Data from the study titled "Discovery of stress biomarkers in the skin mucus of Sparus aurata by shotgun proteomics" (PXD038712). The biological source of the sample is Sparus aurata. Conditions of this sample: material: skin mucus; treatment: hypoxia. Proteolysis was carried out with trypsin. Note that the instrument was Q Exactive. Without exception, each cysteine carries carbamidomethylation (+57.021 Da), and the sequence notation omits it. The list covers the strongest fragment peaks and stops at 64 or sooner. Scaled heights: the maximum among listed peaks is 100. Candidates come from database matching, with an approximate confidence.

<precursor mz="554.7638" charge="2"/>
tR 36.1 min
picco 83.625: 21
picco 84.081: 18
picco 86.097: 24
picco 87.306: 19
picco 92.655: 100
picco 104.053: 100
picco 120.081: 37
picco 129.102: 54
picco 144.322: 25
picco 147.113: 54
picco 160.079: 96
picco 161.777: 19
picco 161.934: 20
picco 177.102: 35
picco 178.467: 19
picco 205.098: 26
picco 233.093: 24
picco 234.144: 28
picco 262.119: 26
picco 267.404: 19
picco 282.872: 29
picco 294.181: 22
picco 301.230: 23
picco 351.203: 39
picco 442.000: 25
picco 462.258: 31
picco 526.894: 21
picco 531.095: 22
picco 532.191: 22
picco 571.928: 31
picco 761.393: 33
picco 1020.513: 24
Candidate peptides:
#1 MTDAEVDLSK, probability 99%
Mods: none
Explained intensity: 36%
Backbone bonds with an ion: 5 of 9
Taxon: Sparus aurata
Neutral mass: 1107.513 Da
Ions assigned:
- 147.113: y1
- 234.144: y2
- 462.258: y4
- 761.393: y7
- 233.093: b2
- 129.102: y1-H2O
- 205.098: a2
- 84.081: Imm-K-NH3
- 86.097: Imm-L/I
- 104.053: Imm-M